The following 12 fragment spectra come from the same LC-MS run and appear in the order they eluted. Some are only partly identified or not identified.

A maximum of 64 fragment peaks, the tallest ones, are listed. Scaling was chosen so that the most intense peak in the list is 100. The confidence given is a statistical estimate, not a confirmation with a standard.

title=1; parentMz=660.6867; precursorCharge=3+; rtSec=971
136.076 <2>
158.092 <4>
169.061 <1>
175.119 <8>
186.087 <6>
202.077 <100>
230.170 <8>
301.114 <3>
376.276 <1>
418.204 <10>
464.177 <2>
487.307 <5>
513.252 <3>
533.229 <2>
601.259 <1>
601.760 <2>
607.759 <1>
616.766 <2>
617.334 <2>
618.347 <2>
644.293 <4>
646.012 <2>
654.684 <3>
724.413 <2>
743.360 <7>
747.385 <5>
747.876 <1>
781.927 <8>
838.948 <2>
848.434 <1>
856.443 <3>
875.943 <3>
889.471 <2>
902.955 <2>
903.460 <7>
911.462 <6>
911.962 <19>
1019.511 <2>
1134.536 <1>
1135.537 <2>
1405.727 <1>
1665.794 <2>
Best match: K[+229.1629]EMETLK[+229.1629]EDNER, 60%; [+229.1629]-KEMETLK[+229.1629]EDNER, 35%
Positional isomers that this scan does not fully resolve.
Precursor neutral mass: 1979.038 Da
Fragment ions for the first candidate: {"y1-NH3": 158.092, "y1": 175.119, "intact tag": 230.170, "y3": 418.204, "b2": 487.307, "y4": 533.229, "y8++": 617.334, "b3": 618.347, "parent-H2O+++": 654.684, "b8++": 724.413, "b4": 747.385, "b9++": 781.927, "b10++": 838.948, "b5": 848.434}

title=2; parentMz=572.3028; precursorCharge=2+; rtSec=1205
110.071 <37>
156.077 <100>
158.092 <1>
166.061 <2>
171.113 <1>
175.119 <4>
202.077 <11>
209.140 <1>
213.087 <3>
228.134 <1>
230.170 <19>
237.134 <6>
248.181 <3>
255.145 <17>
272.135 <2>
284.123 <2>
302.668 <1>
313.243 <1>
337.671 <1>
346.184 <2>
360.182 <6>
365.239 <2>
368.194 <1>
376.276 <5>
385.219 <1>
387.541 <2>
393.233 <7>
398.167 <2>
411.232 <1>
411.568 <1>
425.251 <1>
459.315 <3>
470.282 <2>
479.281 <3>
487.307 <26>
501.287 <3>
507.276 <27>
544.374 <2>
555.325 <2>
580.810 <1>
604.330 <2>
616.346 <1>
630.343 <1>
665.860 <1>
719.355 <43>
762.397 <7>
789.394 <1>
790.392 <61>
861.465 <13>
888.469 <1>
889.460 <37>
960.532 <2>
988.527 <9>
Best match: [+229.1629]-YNPDAVVH, 99%
Molecular formula: C49[13C]4H79N12[15N]O15 | Precursor neutral mass: 1142.591 Da
Fragment ions: {"Imm-H": 110.071, "y1": 156.077, "internal-AV": 171.113, "internal-PD": 213.087, "intact tag": 230.170, "y2-H2O": 237.134, "y2": 255.145, "internal-PDA": 284.123, "a1": 365.239, "b1": 393.233, "internal-NPDA": 398.167, "y4": 425.251, "a2": 479.281, "b2": 507.276, "b3": 604.330, "b4": 719.355, "a5": 762.397, "b5": 790.392, "a6": 861.465, "b6": 889.460, "a7": 960.532, "b7": 988.527}

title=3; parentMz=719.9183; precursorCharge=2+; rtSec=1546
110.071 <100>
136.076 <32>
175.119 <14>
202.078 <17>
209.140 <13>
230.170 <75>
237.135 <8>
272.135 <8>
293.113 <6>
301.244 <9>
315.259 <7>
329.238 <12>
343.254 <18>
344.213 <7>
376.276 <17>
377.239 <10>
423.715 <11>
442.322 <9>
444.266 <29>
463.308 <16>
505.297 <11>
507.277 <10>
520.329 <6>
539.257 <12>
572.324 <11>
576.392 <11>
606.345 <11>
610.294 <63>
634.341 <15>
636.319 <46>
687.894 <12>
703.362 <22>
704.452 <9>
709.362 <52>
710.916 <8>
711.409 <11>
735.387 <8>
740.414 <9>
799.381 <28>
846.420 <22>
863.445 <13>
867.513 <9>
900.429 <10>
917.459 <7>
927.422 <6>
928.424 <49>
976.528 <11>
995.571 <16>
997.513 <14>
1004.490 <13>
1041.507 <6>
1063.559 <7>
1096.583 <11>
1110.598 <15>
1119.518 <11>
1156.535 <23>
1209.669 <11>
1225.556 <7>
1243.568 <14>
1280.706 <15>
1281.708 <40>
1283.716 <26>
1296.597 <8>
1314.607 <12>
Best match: [+229.1629]-VLGAEGYGSK[+229.1629], 80%
Precursor neutral mass: 1437.822 Da
Fragment ions: {"Imm-Y": 136.076, "intact tag": 230.170, "a1": 301.244, "b1": 329.238, "y1": 376.276, "b2": 442.322, "y2": 463.308, "y3": 520.329, "parent-H2O++": 710.916, "parent-NH3++": 711.409, "y5": 740.414, "b8": 976.528, "y8": 997.513, "b9": 1063.559, "y9": 1110.598}

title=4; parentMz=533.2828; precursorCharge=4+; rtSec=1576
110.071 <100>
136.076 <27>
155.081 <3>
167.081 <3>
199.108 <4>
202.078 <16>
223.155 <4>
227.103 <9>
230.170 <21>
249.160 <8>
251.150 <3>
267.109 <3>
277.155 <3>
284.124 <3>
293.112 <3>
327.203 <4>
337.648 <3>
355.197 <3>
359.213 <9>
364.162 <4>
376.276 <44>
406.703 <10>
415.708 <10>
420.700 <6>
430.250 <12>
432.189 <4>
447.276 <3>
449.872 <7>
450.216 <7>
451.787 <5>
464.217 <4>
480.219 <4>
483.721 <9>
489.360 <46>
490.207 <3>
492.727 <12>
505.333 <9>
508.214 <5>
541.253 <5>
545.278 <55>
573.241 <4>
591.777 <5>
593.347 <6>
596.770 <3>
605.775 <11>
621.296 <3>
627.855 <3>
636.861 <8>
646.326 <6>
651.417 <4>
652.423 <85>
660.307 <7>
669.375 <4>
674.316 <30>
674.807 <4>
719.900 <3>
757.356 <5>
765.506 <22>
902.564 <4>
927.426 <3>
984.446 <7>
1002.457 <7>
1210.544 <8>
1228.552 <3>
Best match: [+229.1629]-EADET[-18.0106]TSGPEHIYLK[+229.1629], 40%; [+229.1629]-EADETT[-18.0106]SGPEHIYLK[+229.1629], 30%; [+229.1629]-EADETTS[-18.0106]GPEHIYLK[+229.1629], 15%
Positional isomers that this scan does not fully resolve.
Precursor neutral mass: 2129.102 Da
Fragment ions for the first candidate: {"Imm-H": 110.071, "Imm-Y": 136.076, "internal-GP": 155.081, "internal-PE-CO": 199.108, "internal-HI-CO": 223.155, "internal-PE": 227.103, "intact tag": 230.170, "internal-IY-CO": 249.160, "internal-HI": 251.150, "internal-EH": 267.109, "internal-IY": 277.155, "internal-GPE": 284.124, "b1": 359.213, "internal-PEH": 364.162, "y1": 376.276, "b2": 430.250, "y5++": 451.787, "y2": 489.360, "b3": 545.278, "y8++": 593.347, "y9-H2O++": 627.855, "y9++": 636.861, "a4": 646.326, "y3": 652.423, "b4": 674.316, "y11-H2O++": 719.900, "b5": 757.356, "y4": 765.506, "y5": 902.564, "b7-H2O": 927.426, "b8-H2O": 984.446, "b8": 1002.457, "b10-H2O": 1210.544, "b10": 1228.552}

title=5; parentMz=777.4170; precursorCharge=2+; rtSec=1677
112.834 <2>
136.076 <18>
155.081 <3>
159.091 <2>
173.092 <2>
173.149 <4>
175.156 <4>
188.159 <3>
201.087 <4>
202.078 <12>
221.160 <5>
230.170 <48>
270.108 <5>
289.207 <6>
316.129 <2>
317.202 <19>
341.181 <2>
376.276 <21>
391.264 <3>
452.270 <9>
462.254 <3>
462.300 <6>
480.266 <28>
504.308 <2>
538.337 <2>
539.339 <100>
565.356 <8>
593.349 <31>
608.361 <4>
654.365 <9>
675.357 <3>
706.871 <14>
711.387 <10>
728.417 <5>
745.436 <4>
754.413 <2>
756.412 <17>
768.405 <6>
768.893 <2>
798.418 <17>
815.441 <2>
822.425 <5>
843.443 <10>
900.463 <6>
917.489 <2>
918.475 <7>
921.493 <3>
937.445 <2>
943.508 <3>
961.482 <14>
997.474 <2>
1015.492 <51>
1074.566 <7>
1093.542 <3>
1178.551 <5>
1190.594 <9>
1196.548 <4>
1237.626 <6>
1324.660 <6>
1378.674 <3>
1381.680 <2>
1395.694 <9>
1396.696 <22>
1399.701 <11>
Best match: [+229.1629]-SYLYSGN[+0.9840]YK[+229.1629], 99%
Molecular formula: C67[13C]8H110N12[15N]2O21 | Precursor neutral mass: 1552.819 Da
Fragment ions: {"Imm-Y": 136.076, "intact tag": 230.170, "a1": 289.207, "b1": 317.202, "y1": 376.276, "a2": 452.270, "b2-H2O": 462.254, "b2": 480.266, "y2": 539.339, "a3": 565.356, "b3": 593.349, "y3": 654.365, "y4": 711.387, "a4": 728.417, "b4": 756.412, "parent-H2O++": 768.405, "y5": 798.418, "b5": 843.443, "b6": 900.463, "y6": 961.482, "b7-H2O": 997.474, "b7": 1015.492, "y7": 1074.566, "b8": 1178.551, "y8": 1237.626}

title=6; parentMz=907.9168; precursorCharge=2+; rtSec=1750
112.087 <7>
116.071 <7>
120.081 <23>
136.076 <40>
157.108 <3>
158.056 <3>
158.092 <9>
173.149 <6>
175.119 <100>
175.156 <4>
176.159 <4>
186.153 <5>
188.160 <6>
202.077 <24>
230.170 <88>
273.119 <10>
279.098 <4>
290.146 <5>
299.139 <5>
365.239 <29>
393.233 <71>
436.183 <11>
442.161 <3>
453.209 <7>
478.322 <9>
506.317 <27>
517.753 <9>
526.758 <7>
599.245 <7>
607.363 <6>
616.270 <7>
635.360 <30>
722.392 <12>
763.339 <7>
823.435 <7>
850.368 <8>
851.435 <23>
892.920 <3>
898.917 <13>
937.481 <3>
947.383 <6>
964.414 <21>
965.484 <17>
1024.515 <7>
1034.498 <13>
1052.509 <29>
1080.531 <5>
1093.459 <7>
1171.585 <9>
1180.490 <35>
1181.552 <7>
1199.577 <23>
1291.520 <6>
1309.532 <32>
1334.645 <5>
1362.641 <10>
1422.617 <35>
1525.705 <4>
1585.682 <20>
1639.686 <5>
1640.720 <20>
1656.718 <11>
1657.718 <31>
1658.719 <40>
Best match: [+229.1629]-YIESENSFYYDR, 90%
Molecular formula: C80[13C]4H116N17[15N]O27 | Precursor neutral mass: 1813.819 Da
Fragment ions: {"Imm-R-NH3": 112.087, "Imm-F": 120.081, "Imm-Y": 136.076, "y1-H2O": 157.108, "y1-NH3": 158.092, "y1": 175.119, "intact tag": 230.170, "y2-NH3": 273.119, "internal-YD": 279.098, "y2": 290.146, "a1": 365.239, "b1": 393.233, "y3-NH3": 436.183, "internal-YYD": 442.161, "y3": 453.209, "a2": 478.322, "b2": 506.317, "y4-NH3": 599.245, "a3": 607.363, "y4": 616.270, "b3": 635.360, "b4": 722.392, "y5": 763.339, "a5": 823.435, "y6": 850.368, "b5": 851.435, "parent-H2O++": 898.917, "a6": 937.481, "y7-NH3": 947.383, "y7": 964.414, "b6": 965.484, "a7": 1024.515, "b7-H2O": 1034.498, "b7": 1052.509, "y8": 1093.459, "a8": 1171.585, "y9": 1180.490, "b8": 1199.577, "y10-H2O": 1291.520, "y10": 1309.532, "a9": 1334.645, "b9": 1362.641, "y11": 1422.617, "b10": 1525.705, "b11": 1640.720}

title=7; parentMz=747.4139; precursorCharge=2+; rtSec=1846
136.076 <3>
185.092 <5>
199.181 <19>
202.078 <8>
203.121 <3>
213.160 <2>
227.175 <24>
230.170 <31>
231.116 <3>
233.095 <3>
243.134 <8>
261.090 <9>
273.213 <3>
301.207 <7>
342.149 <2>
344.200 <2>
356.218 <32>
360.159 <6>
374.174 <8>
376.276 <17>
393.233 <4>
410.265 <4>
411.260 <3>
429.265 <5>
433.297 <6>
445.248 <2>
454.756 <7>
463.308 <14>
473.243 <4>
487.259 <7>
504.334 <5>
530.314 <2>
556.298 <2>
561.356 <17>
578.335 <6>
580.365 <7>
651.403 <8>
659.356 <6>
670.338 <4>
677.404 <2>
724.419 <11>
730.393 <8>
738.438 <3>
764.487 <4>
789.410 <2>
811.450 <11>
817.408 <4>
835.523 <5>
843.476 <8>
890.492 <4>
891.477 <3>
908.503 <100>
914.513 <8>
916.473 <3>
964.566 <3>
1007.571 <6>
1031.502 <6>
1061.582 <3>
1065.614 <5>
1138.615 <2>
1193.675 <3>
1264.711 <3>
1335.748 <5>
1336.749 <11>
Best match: LLEMVPSYGQK[+229.1629], 99%
Molecular formula: C65[13C]4H113N14[15N]O19S | Precursor neutral mass: 1492.813 Da
Fragment ions: {"Imm-Y": 136.076, "internal-PS": 185.092, "a2": 199.181, "internal-MV-CO": 203.121, "b2": 227.175, "intact tag": 230.170, "internal-MV": 231.116, "internal-EM-CO": 233.095, "internal-LE": 243.134, "internal-EM": 261.090, "internal-EMV-H2O": 342.149, "b3": 356.218, "internal-EMV": 360.159, "internal-LEM": 374.174, "y1": 376.276, "y6++": 454.756, "internal-LEMV": 473.243, "b4": 487.259, "y2": 504.334, "y3": 561.356, "y4": 724.419, "y5": 811.450, "y6-H2O": 890.492, "y6-NH3": 891.477, "y6": 908.503, "y7": 1007.571, "y8": 1138.615}

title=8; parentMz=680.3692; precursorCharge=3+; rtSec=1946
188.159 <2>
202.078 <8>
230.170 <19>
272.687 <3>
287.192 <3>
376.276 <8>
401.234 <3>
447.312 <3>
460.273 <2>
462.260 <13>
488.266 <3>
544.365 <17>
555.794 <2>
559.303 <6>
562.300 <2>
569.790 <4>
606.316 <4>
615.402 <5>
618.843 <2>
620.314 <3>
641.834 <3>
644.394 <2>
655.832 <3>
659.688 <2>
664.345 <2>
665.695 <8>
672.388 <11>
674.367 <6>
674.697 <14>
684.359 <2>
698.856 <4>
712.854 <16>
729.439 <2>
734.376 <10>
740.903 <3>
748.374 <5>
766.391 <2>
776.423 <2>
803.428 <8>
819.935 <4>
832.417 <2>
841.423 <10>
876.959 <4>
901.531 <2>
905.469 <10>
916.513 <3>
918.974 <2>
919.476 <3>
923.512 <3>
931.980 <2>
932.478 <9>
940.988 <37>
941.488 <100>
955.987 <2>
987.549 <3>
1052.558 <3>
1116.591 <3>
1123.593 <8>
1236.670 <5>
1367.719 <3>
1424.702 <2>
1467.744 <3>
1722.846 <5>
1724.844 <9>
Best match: no peptide assigned
Precursor neutral mass: 2038.086 Da

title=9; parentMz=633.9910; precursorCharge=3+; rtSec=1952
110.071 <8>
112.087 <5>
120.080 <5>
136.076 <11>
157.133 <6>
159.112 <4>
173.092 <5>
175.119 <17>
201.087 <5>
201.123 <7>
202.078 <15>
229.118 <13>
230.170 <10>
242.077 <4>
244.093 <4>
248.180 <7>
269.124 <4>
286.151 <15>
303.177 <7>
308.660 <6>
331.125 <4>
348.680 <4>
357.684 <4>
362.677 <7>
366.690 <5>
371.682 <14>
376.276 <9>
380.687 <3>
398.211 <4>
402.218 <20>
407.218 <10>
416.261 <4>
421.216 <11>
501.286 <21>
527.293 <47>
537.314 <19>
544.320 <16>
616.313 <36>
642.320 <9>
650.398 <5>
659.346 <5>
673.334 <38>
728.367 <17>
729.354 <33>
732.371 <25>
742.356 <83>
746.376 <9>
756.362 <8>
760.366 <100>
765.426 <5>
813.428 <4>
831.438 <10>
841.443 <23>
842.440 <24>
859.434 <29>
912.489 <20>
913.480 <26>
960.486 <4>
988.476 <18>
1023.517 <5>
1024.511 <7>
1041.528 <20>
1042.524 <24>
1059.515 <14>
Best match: [+229.1629]-GDVDGSVEALS[-18.0106]DQLQR, 80%
Precursor neutral mass: 1898.951 Da
Fragment ions: {"Imm-R-NH3": 112.087, "internal-EA-CO": 173.092, "y1": 175.119, "internal-EA": 201.087, "internal-VE-CO": 201.123, "internal-VE": 229.118, "intact tag": 230.170, "internal-DQ": 244.093, "y2-NH3": 286.151, "y2": 303.177, "b2": 402.218, "y3": 416.261, "b3": 501.286, "y4-NH3": 527.293, "y4": 544.320, "b4": 616.313, "y5-NH3": 642.320, "y5": 659.346, "b5": 673.334, "y6": 728.367, "a6": 732.371, "b6-H2O": 742.356, "b6": 760.366, "a7": 831.438, "y7": 841.443, "y7 13C": 842.440, "b7": 859.434, "y8": 912.489, "a8": 960.486, "b8": 988.476, "y9-H2O": 1023.517, "y9-NH3": 1024.511, "y9": 1041.528, "y9 13C": 1042.524, "b9": 1059.515}

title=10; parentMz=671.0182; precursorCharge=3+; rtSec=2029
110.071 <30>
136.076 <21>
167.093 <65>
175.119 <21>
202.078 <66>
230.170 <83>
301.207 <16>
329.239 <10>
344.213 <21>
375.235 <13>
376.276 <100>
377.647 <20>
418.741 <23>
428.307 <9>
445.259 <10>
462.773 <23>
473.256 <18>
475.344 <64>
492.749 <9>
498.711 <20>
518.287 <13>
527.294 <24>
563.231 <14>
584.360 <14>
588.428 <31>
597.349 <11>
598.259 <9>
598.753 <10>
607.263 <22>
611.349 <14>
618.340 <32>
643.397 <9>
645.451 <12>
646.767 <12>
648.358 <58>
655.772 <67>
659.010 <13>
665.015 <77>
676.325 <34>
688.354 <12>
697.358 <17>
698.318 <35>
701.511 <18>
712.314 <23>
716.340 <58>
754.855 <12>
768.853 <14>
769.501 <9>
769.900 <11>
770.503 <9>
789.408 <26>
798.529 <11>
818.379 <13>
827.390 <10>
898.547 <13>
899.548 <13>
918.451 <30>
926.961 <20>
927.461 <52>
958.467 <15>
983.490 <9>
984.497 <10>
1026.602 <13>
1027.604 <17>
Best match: [+229.1629]-NEGADIEEANLIVK[+229.1629] and a calcium ion in place of two protons (+37.947 Da), position not fixed by the fragments, 90%
Precursor neutral mass: 2010.033 Da
Fragment ions: {"intact tag": 230.170, "b1": 344.213, "y1": 376.276, "a2": 445.259, "b2": 473.256, "y2": 475.344, "y7-H2O++": 518.287, "y7++": 527.294, "y3": 588.428, "y9++": 648.358, "parent-H2O+++": 665.015, "y10-NH3++": 697.358, "y4": 701.511, "b5": 716.340, "y12++": 769.900, "y5-NH3": 798.529, "b7": 958.467}

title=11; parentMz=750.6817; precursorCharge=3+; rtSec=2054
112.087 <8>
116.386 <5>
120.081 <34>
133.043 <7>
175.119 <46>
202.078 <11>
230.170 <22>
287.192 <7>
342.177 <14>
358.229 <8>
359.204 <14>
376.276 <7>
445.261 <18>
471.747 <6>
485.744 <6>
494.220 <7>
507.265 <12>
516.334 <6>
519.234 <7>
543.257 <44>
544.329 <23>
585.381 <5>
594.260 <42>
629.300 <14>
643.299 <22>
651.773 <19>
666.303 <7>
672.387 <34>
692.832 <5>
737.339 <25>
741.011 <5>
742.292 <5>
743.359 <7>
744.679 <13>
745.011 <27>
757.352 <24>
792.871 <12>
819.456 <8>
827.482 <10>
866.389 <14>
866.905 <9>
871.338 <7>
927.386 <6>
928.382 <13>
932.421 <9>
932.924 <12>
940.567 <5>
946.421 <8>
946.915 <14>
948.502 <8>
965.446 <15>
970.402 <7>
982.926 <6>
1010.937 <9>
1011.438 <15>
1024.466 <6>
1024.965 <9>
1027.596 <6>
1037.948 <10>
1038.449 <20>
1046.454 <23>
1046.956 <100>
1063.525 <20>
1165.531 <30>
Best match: [+229.1629]-GASVQFEDAEVEAFC[+57.0215]PSR plus a sodium ion in place of a proton (+21.982 Da), site not determined, 90%
Precursor neutral mass: 2249.023 Da
Fragment ions: {"Imm-R-NH3": 112.087, "Imm-F": 120.081, "Imm-C(cam)": 133.043, "y1": 175.119, "intact tag": 230.170, "b1": 287.192, "y3-NH3": 342.177, "b2": 358.229, "y3": 359.204, "b3": 445.261, "a4": 516.334, "y4": 519.234, "b4": 544.329, "y11++": 651.773, "y5": 666.303, "b5": 672.387, "y6": 737.339, "parent-H2O+++": 744.679, "parent-NH3+++": 745.011, "b6": 819.456, "y7": 866.389, "y16++": 946.915, "b7": 948.502, "y8": 965.446, "y10": 1165.531}

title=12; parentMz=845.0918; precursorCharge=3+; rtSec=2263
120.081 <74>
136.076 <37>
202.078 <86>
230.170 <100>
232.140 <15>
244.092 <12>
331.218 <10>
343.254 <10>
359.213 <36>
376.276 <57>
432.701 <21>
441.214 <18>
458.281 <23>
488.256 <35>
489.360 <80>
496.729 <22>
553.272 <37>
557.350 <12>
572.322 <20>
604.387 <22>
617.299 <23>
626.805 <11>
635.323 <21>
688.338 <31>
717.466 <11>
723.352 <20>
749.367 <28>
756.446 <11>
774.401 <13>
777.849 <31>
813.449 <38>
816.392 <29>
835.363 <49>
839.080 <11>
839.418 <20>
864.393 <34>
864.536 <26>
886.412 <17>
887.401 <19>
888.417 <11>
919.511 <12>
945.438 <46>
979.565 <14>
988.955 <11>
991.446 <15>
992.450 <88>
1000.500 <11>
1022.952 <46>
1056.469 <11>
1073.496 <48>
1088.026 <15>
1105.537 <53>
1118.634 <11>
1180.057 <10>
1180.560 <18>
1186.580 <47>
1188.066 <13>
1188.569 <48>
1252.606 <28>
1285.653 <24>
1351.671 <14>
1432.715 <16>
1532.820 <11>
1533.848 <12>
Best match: [+229.1629]-EVVC[+57.0215]GIASEENDDFIDIK[+229.1629] + a sodium ion in place of a proton (+21.982 Da) (site open), 90%
Precursor neutral mass: 2532.254 Da
Fragment ions: {"Imm-F": 120.081, "intact tag": 230.170, "a1": 331.218, "b1": 359.213, "y1": 376.276, "b2": 458.281, "y2": 489.360, "b3": 557.350, "y3": 604.387, "y4": 717.466, "b5": 774.401, "parent-H2O+++": 839.080, "parent-NH3+++": 839.418, "y5": 864.536, "y6": 979.565, "y15++": 988.955, "y17++": 1088.026}

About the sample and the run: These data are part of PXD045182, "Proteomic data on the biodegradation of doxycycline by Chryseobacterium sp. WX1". Sample organism: Chryseobacterium sp. P567. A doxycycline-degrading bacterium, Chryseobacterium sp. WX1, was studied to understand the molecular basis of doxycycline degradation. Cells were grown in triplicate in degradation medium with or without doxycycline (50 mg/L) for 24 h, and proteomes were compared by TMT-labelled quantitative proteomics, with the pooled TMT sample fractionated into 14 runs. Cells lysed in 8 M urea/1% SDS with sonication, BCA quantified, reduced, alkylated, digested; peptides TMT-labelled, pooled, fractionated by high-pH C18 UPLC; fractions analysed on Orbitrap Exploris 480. Sample conditions: strain: WX1; material: cells; time: 24 h; medium: doxycycline degradation medium. Proteins were subjected to digestion with trypsin. Precursors were fragmented using HCD; instrument: Orbitrap Exploris 480.